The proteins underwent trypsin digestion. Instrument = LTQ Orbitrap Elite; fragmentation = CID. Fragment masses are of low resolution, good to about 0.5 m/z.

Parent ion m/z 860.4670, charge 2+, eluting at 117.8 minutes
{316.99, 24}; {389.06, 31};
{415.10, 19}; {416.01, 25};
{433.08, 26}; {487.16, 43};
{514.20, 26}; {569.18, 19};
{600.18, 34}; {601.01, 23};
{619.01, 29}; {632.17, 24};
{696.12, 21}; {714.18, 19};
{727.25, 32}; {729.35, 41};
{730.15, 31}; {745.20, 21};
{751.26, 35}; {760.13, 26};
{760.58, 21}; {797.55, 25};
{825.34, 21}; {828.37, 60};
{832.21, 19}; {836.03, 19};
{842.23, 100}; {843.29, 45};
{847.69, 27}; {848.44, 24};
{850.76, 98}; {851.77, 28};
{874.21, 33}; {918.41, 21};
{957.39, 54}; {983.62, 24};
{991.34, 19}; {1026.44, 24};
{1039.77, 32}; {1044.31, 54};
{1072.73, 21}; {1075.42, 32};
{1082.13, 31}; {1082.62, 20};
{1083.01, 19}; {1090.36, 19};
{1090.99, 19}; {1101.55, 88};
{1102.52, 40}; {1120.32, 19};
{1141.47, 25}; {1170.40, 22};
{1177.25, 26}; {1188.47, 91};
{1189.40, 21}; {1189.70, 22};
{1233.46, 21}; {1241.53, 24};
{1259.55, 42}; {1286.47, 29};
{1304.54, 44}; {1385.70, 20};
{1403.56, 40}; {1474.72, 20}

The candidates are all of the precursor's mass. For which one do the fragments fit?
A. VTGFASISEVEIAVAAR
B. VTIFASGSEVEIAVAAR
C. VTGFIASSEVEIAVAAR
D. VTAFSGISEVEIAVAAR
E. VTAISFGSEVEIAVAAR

B (VTIFASGSEVEIAVAAR). Match counts for b and y ions: 16 for A, 20 for B, 16 for C, 16 for D and 18 for E.

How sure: 99%
Ion assignments: 1188.47 = y12, 1101.55 = y11, 828.37 = y8, 1044.31 = y10, 957.39 = y9, 1304.54 = b13, 487.16 = y5, 1259.55 = y13, 729.35 = y7, 1102.52 = y11 M+1, 1403.56 = b14, 600.18 = y6, 1286.47 = b13-H2O, 433.08 = a4, 514.20 = b5-H2O, 416.01 = y4, 316.99 = y3, 1241.53 = y13-H2O, 1026.44 = y10-H2O, 1189.40 = y12 M+1, 760.58 = y15^2, 745.20 = b8-H2O, 1233.46 = b12, 1474.72 = b15, 1120.32 = b11, 991.34 = b10, 415.10 = y8^2